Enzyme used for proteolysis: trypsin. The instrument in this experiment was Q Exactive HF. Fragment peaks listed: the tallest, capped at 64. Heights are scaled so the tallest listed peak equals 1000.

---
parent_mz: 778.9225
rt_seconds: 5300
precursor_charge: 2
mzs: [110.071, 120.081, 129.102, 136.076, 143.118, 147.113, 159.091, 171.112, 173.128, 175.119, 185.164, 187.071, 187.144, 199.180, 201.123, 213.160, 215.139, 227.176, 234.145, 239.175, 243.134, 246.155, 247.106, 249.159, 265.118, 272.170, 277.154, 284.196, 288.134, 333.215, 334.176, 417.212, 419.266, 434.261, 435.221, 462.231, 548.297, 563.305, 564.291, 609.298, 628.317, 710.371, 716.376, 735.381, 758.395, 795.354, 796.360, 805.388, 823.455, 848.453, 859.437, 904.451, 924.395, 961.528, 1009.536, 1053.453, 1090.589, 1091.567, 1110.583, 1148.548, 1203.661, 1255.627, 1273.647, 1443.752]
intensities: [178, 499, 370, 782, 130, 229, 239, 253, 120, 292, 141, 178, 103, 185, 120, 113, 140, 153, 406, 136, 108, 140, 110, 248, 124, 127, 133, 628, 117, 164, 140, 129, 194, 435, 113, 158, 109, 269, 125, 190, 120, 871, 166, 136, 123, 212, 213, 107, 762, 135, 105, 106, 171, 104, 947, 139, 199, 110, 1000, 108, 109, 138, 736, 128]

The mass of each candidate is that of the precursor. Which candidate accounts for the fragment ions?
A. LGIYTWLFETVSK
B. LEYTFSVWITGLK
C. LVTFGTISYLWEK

A = LGIYTWLFETVSK. b and y ions matched: 13 for A, 3 for B and 4 for C.

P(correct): 0.99
Fragment assignments: 147.113: y1 | 234.145: y2 | 333.215: y3 | 434.261: y4 | 563.305: y5 | 710.371: y6 | 823.455: y7 | 1009.536: y8 | 1110.583: y9 | 1273.647: y10 | 1443.752: y12 | 171.112: b2 | 284.196: b3 | 129.102: y1-H2O | 1255.627: y10-H2O | 628.317: y10-H2O++ | 716.376: b6-H2O | 143.118: a2 | 173.128: int TV-CO | 201.123: int TV | 247.106: int YT-H2O | 249.159: int IY-CO | 265.118: int YT | 277.154: int IY | 288.134: int TW | 334.176: int GIY | 435.221: int GIYT | 120.081: immonium F | 136.076: immonium Y | 159.091: immonium W